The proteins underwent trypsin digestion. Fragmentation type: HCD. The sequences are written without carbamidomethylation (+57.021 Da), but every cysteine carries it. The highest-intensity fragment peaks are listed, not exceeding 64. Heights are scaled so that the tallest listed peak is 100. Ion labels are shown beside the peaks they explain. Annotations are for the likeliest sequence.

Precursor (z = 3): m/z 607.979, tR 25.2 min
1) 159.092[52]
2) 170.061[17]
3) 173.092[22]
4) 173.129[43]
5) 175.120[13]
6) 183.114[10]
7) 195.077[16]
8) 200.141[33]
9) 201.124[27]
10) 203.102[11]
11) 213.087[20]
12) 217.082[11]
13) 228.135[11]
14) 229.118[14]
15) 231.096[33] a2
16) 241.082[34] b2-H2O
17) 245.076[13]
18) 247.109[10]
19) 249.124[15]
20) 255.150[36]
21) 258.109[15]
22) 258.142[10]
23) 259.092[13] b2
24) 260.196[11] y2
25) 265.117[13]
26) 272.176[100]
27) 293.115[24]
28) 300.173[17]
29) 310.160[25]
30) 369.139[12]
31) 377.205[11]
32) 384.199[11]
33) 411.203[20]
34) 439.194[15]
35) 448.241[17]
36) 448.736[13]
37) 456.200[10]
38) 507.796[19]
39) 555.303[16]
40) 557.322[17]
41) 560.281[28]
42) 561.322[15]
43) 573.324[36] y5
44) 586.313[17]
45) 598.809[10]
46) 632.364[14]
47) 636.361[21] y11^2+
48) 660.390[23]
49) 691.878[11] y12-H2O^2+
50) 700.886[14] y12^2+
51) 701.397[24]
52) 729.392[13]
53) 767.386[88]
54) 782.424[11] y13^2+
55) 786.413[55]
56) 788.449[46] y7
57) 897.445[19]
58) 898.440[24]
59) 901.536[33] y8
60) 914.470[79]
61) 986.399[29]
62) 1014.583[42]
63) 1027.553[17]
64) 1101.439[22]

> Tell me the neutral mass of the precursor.
1820.915 Da. Working: subtract the proton mass 1.00728 from the m/z, then multiply by 3.

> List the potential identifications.
EEYEEQILSKPESIK [confident, 99%]
Apparently also in the isolation window: WLQGSQELPR, charge 2, m/z 607.32; its peaks: y1 175.120, b2 300.173, y6 729.392, y7 786.413, y8 914.470, y9 1027.553